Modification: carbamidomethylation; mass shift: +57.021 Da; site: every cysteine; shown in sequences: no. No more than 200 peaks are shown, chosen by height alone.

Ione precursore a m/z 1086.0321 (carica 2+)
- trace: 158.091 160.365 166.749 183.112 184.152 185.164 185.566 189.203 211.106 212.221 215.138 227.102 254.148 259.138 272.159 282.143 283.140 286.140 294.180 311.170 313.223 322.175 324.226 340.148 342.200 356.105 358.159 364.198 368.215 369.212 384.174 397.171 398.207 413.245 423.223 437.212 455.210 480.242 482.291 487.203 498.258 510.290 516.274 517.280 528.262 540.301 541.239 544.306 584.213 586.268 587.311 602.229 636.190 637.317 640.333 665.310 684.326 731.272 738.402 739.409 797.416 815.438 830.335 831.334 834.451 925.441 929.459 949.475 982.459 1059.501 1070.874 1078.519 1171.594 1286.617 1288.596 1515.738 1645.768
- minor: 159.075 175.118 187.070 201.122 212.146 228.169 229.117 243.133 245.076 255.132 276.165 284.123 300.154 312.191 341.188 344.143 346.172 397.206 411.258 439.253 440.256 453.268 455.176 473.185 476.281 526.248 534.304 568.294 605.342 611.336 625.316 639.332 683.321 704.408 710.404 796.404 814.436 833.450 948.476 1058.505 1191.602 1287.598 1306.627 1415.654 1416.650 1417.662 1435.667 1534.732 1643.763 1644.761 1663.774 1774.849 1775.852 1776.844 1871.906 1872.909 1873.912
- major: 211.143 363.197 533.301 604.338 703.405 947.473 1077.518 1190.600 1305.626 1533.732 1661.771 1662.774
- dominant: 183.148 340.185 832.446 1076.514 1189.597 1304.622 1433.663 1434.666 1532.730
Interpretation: GELPLEVEDLEDEVAGLSTR, probability 0.99
Elemental formula: C92H151N23O37
Calculated mass: 2170.0641 Da
Precursor error: -6.7 ppm
Intensity explained: 91%
Backbone bonds with an ion: 18 of 19
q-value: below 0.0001
From protein: C4-type zinc ribbon domain-containing protein (Fjoh_0234, A5FNF0)
Taxon: Flavobacterium johnsoniae
Order not shown by the fragments: G1-E2
Fragment ions: 158.091 is y1-NH3, 159.075 is a2, 175.118 is y1, 183.112 is LS-H2O internal, 183.148 is LP-CO internal, 184.152 is LP-CO internal 13C, 187.070 is b2, 201.122 is LS internal, 211.106 is EV-H2O internal, 211.143 is LP internal, 212.146 is LP internal 13C, 215.138 is EL-CO internal, 229.117 is EV internal, 243.133 is EL internal, 245.076 is ED internal, 259.138 is y2-NH3, 272.159 is a3, 276.165 is y2, 282.143 is b3-H2O, 300.154 is b3, 322.175 is ELP-H2O internal, 324.226 is LPL internal, 340.148 is EVE-H2O internal, 340.185 is ELP internal, 341.188 is ELP internal 13C, 342.200 is LEV internal, 344.143 is VED internal, 346.172 is y3-NH3, 358.159 is EVE internal, 363.197 is y3, 364.198 is y3 13C, 369.212 is a4, 397.206 is b4, 398.207 is b4 13C, 439.253 is PLEV internal, 440.256 is PLEV internal 13C, 453.268 is ELPL internal, 473.185 is EVED internal, 476.281 is y4, 482.291 is a5, 487.203 is EDLE internal, 510.290 is b5, 516.274 is y5-NH3, 533.301 is y5, 534.304 is y5 13C, 568.294 is PLEVE internal, 587.311 is y6-NH3, 604.338 is y6, 605.342 is y6 13C, 611.336 is a6, 639.332 is b6, 640.333 is b6 13C, 683.321 is PLEVED internal, 684.326 is PLEVED internal 13C, 703.405 is y7, 704.408 is y7 13C, 710.404 is a7, 738.402 is b7, 739.409 is b7 13C, 814.436 is y8-H2O, 815.438 is y8-H2O 13C, 832.446 is y8, 833.450 is y8 13C, 834.451 is y8 13C2, 929.459 is y9-H2O, 947.473 is y9, 948.476 is y9 13C, 949.475 is y9 13C2, 982.459 is b9, 1058.505 is y10-H2O, 1059.501 is y10-H2O 13C, 1076.514 is y10, 1077.518 is y10 13C, 1078.519 is y10 13C2, 1171.594 is y11-H2O, 1189.597 is y11, 1190.600 is y11 13C, 1191.602 is y11 13C2, 1286.617 is y12-H2O, 1287.598 is y12-NH3, 1288.596 is y12-NH3 13C, 1304.622 is y12, 1305.626 is y12 13C, 1306.627 is y12 13C2, 1415.654 is y13-H2O, 1416.650 is y13-H2O 13C, 1417.662 is y13-H2O 13C2, 1433.663 is y13, 1434.666 is y13 13C, 1435.667 is y13 13C2, 1532.730 is y14, 1533.732 is y14 13C, 1534.732 is y14 13C2, 1643.763 is y15-H2O, 1644.761 is y15-H2O 13C, 1645.768 is y15-H2O 13C2, 1661.771 is y15, 1662.774 is y15 13C, 1663.774 is y15 13C2, 1774.849 is y16, 1775.852 is y16 13C, 1776.844 is y16 13C2, 1871.906 is y17, 1872.909 is y17 13C, 1873.912 is y17 13C2

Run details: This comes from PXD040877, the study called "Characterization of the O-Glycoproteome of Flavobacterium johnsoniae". The sample was prepared from Flavobacterium johnsoniae UW101. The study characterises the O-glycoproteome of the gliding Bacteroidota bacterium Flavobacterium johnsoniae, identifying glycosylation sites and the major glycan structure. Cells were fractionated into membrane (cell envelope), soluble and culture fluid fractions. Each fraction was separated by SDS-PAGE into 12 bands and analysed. Sample details: strain: UW101; material: soluble fraction; extract: SDS-PAGE gel bands, trypsin digest. Digestion protease: trypsin. Measured on Orbitrap Fusion Lumos.